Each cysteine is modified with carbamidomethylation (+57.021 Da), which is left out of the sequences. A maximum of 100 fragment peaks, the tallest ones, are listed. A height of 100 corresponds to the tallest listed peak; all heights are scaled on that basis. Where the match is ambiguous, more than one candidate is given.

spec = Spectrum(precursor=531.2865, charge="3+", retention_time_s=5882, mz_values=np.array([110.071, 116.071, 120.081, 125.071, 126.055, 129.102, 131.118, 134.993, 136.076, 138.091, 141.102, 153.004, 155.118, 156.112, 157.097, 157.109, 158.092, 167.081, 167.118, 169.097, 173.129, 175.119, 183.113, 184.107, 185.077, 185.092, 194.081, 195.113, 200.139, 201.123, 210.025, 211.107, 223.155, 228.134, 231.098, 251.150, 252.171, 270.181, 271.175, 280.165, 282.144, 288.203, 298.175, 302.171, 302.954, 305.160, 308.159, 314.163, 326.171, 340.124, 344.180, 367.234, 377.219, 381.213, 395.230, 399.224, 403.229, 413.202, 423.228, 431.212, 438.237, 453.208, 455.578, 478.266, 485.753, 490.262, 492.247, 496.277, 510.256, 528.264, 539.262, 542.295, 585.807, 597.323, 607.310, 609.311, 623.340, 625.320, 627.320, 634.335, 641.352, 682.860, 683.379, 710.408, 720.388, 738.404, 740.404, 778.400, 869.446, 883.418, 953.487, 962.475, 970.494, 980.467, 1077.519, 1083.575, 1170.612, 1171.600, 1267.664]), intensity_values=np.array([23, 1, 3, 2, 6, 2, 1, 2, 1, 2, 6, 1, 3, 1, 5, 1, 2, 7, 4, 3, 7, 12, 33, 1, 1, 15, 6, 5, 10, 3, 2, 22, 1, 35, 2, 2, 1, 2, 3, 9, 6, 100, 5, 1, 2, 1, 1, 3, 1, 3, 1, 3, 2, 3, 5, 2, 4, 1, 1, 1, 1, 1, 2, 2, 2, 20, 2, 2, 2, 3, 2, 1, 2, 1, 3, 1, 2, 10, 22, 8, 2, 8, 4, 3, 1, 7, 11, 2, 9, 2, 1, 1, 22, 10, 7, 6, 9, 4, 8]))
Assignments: 175.119 y1+ | 288.203 y2+ | 403.229 y3+ | 490.262 y4+ | 627.320 y5+ | 314.163 y5++ | 740.404 y6+ | 869.446 y7+ | 970.494 y8+ | 485.753 y8++ | 1083.575 y9+ | 542.295 y9++ | 1170.612 y10+ | 585.807 y10++ | 1267.664 y11+ | 634.335 y11++ | 423.228 y11+++ | 682.860 y12++ | 455.578 y12+++ | 228.134 b2+ | 157.109 y1-H2O+ | 158.092 y1-NH3+ | 271.175 y2-NH3+ | 609.311 y5-H2O+ | 305.160 y5-H2O++ | 211.107 b2-NH3+ | 308.159 b3-NH3+ | 492.247 b5-NH3+ | 1171.600 b11-H2O+ | 200.139 a2+ | 157.097 int(PS-CO) | 167.081 int(PS-H2O) | 167.118 int(PP-CO) | 173.129 int(SI-CO) | 183.113 int(SI-H2O) | 185.092 int(PS) | 195.113 int(PP) | 201.123 int(SI) | 223.155 int(LH-CO) | 231.098 int(TE) | 251.150 int(LH) | 280.165 int(PSI-H2O) | 282.144 int(PPS) | 298.175 int(PSI) | 302.171 int(SIT) | 326.171 int(ITE-H2O) | 340.124 int(HSD) | 344.180 int(ITE) | 395.230 int(PPSI) | 399.224 int(PSIT) | 431.212 int(SITE) | 453.208 int(LHSD) | 496.277 int(PPSIT) | 528.264 int(PSITE) | 625.320 int(PPSITE) | 641.352 int(PSITEL) | 110.071 imm. H
Potential peptides:
  LNPPSITELHSDLR | 99%
PTMs: none
Molecular formula: C69H114N20O23
Precursor error: +0.7 ppm
Intensity explained: 81%
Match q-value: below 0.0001
From protein: Uncharacterized protein (LtaPh_3658400, A0A640L1K6)
Location: 246-259

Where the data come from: Species in the dataset: Leishmania tarentolae and Trypanosoma cruzi cruzi. Proteins were proteolysed with trypsin. Instrument = Q Exactive; fragmentation = HCD.